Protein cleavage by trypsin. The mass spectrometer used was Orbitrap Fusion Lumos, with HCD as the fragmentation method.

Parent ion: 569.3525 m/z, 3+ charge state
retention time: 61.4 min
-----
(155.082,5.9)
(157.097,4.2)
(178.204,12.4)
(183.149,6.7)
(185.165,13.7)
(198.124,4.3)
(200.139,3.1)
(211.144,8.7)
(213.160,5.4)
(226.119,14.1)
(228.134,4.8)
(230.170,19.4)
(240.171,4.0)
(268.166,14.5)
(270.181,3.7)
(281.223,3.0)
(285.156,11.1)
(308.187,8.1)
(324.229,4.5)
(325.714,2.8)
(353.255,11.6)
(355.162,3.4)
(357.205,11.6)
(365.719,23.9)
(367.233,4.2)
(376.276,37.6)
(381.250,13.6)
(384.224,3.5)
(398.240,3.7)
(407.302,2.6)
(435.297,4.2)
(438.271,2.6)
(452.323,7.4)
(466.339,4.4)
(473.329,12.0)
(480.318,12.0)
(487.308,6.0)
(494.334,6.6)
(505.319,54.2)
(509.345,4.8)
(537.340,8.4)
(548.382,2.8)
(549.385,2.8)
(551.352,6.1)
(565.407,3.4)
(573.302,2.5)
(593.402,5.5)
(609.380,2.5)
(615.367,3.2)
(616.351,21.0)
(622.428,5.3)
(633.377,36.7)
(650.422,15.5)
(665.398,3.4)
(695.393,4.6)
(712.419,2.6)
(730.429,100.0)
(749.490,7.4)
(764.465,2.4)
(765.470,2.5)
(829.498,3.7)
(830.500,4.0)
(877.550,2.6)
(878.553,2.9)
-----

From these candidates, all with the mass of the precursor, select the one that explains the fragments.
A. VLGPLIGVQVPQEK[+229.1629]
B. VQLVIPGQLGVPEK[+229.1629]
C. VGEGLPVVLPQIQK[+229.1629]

It is A, VLGPLIGVQVPQEK[+229.1629].

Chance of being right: 99%
Annotation:
  376.276 y1
  505.319 y2
  633.377 y3
  730.429 y4
  365.719 y4(2+)
  829.498 y5
  213.160 b2
  270.181 b3
  367.233 b4
  480.318 b5
  593.402 b6
  650.422 b7
  749.490 b8
  877.550 b9
  487.308 y2-18
  615.367 y3-18
  616.351 y3-17
  308.187 y3-18(2+)
  712.419 y4-18
  357.205 y4-17(2+)
  185.165 a2
  452.323 a5
  565.407 a6
  622.428 a7
  155.082 internal-GP
  157.097 internal-GV
  183.149 internal-PL-28
  198.124 internal-PQ-28
  200.139 internal-VQ-28
  211.144 internal-PL
  226.119 internal-PQ
  228.134 internal-VQ
  268.166 internal-LGP
  285.156 internal-GVQ
  324.229 internal-PLI
  355.162 internal-PQE
  381.250 internal-LGPL
  384.224 internal-GVQV
  398.240 internal-IGVQ
  230.170 whole tag
  830.500 y5 iso1